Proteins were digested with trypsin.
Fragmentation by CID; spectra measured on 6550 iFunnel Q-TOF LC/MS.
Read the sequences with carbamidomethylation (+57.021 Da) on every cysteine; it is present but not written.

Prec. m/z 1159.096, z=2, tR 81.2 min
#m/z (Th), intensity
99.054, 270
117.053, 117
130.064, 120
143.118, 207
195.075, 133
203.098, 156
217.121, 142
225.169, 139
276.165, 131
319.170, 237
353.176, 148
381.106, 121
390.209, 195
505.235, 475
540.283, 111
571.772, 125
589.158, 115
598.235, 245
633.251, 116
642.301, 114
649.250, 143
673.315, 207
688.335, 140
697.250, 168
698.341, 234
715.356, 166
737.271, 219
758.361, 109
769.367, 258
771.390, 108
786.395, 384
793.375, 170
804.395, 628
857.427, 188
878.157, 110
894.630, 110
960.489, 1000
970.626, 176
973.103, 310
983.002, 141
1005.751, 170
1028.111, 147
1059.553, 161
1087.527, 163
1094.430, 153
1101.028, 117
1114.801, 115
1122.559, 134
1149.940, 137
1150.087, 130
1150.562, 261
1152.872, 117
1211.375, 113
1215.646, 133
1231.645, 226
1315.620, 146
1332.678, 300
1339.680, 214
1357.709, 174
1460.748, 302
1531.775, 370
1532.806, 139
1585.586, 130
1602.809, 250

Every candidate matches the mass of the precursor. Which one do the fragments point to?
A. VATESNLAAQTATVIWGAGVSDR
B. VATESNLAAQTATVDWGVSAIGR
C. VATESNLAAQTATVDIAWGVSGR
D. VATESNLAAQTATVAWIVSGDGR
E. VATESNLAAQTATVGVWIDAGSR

The answer is E, VATESNLAAQTATVGVWIDAGSR.

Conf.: very strong
Labelled peaks:
- y3+, 319.170
- y4+, 390.209
- y5+, 505.235
- y7+, 804.395
- y9+, 960.489
- y10+, 1059.553
- y12+, 1231.645
- y13+, 1332.678
- y14+, 1460.748
- y15+, 1531.775
- y16+, 1602.809
- b7+, 715.356
- b8+, 786.395
- b9+, 857.427
- b14+, 1357.709
- y22-NH3++, 1101.028
- b7-NH3+, 698.341
- b8-NH3+, 769.367
- b14-H2O+, 1339.680
- a2+, 143.118
- precursor-H2O++, 1150.087
- precursor-NH3++, 1150.562